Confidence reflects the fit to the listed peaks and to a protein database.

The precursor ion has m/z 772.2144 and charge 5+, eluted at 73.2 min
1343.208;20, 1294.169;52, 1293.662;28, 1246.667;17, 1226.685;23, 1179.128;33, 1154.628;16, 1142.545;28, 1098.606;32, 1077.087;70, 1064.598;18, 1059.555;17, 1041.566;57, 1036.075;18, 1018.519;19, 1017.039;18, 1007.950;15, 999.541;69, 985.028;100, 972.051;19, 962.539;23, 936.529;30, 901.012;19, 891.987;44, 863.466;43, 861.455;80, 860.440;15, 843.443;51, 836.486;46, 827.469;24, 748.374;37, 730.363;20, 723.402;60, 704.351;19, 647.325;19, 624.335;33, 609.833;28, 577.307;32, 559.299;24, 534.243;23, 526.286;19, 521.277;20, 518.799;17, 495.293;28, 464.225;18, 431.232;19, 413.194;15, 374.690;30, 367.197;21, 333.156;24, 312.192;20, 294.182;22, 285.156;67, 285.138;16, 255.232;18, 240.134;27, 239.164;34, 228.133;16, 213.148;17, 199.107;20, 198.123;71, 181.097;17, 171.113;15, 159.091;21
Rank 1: [+57.0215]-INPQHTIPTLVDNGFALWESRAIQVYLVEKYGK (80%); alternatively other (20%)
Observed mass: 3856.036 Da
Ion assignments: 367.197 [y3+]; 495.293 [y4+]; 624.335 [y5+]; 723.402 [y6+]; 836.486 [y7+]; 999.541 [y8+]; 1098.606 [y9+]; 1226.685 [y10+]; 827.469 [y14++]; 891.987 [y15++]; 985.028 [y16++]; 1041.566 [y17++]; 1077.087 [y18++]; 1179.128 [y20++]; 1293.662 [y22++]; 1343.208 [y23++]; 171.113 [b1+]; 285.156 [b2+]; 647.325 [b5+]; 748.374 [b6+]; 374.690 [b6++]; 861.455 [b7+]; 431.232 [b7++]; 1059.555 [b9+]; 730.363 [b6-H2O+]; 843.443 [b7-H2O+]; 521.277 [b9-H2O++]; 1154.628 [b10-H2O+]; 181.097 [internal-PT-H2O]; 199.107 [internal-PT]; 228.133 [internal-QV]; 294.182 [internal-TIP-H2O]; 312.192 [internal-TIP]; 464.225 [internal-PQHT]; 526.286 [internal-PTLVD]; 577.307 [internal-PQHTI]; 159.091 [imm W]; 1294.169 [y22++ 13C]

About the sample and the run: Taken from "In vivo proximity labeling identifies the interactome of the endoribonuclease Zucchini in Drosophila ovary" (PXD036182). organism=Drosophila melanogaster. Sample conditions: material: ovary; extract: streptavidin-enriched biotinylated peptides. The digest was prepared with trypsin. Acquisition details: instrument Orbitrap Eclipse, fragmentation HCD.